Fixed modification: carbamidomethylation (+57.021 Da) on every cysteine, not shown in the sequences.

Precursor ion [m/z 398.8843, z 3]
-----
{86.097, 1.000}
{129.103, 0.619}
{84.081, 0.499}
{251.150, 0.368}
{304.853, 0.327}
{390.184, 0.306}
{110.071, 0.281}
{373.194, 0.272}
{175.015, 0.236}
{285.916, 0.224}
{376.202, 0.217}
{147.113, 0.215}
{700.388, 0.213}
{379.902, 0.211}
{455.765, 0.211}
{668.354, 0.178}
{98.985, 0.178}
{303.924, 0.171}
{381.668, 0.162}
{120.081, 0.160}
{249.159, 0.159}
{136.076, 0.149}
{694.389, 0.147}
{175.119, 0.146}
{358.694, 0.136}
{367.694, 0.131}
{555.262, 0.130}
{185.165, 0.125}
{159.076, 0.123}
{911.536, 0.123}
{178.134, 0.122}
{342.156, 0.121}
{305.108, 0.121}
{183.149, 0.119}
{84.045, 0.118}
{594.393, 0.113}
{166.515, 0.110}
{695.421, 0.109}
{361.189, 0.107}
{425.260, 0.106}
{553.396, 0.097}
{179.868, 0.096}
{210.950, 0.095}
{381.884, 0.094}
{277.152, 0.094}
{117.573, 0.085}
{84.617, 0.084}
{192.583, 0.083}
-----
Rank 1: LHIYIENHR
How sure: 0.95
Next best: -
Formula: C54H83N17O14 | Monoisotopic mass: 1193.6305 Da | Error: +0.4 ppm | Share of listed intensity explained: 27% | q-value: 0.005 | Protein: YqfC (BATR1942_10990, A0ABM5LZF1) | Position in protein: 35-43 | Taxon: Bacillus atrophaeus | Observed mass: 1193.631 Da | Stretches of unproven order: I3-Y4, E6-H8
Fragment assignments:
| m/z | ion |
|---|---|
| 175.119 | y1 |
| 555.262 | y4 |
| 668.354 | y5 |
| 361.189 | y8^3+ |
| 251.150 | b2 |
| 84.045 | E-H2O immonium |
| 86.097 | L/I immonium |
| 110.071 | H immonium |
| 136.076 | Y immonium |

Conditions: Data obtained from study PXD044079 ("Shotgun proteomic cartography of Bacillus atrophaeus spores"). Taxon: Bacillus atrophaeus ATCC 9372. The sample: strain: ATCC 9372; material: spores; extract: SDS-PAGE single band, trypsin digest. Protease: trypsin. Which instrument? Q Exactive HF.